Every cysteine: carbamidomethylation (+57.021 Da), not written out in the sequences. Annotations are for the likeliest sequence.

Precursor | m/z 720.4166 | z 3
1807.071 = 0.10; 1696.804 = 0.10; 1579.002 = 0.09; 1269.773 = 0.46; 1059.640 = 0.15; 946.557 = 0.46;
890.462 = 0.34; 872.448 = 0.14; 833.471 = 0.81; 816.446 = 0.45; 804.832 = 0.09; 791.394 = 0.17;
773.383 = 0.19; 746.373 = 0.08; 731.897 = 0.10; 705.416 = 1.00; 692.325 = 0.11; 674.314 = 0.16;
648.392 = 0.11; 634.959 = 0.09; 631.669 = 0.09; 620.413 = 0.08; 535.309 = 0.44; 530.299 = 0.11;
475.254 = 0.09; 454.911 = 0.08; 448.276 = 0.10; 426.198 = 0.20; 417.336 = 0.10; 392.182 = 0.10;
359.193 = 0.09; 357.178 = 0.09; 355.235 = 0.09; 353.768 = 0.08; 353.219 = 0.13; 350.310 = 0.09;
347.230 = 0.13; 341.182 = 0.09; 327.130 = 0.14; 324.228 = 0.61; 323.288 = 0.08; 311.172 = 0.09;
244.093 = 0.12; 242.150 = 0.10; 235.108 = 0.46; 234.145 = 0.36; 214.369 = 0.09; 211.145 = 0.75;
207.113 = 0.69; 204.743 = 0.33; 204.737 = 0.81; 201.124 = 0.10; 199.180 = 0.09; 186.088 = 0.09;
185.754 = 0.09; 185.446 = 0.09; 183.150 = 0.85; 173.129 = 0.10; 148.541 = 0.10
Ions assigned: 705.416 -> y7+ | 183.150 -> internal PI-CO | 833.471 -> y8+ | 211.145 -> internal PI | 207.113 -> a2+ | 324.228 -> internal PIL | 946.557 -> y9+ | 1269.773 -> y12+ | 235.108 -> b2+ | 816.446 -> y8-NH3+ | 535.309 -> y5+ | 234.145 -> y2+ | 890.462 -> b8+ | 773.383 -> b7-H2O+ | 791.394 -> b7+ | 674.314 -> b6-H2O+ | 1059.640 -> y10+ | 872.448 -> b8-H2O+ | 347.230 -> y3+ | 244.093 -> internal DQ | 648.392 -> y6+ | 692.325 -> b6+ | 448.276 -> y4+ | 392.182 -> internal YLD | 242.150 -> internal LQ | 201.124 -> internal TV | 173.129 -> internal TV-CO | 186.088 -> internal QG | 359.193 -> internal GLST | 357.178 -> internal LDQ | 355.235 -> internal LLQ
Potential peptides:
1) AYLDQTVVPILLQGLSTLSK | high, 99%
Modifications: none | Elemental formula: C99H167N23O30 | Precursor mass error: +1.4 ppm | Intensity explained: 73% | Bonds covered: 13 of 19 | Neutral mass: 2158.228 Da | Order not fixed by the main ion series: A1-Y2, L3-T6, P9-I10, S19-K20

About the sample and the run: Protease used: trypsin. The spectra were recorded on Q Exactive.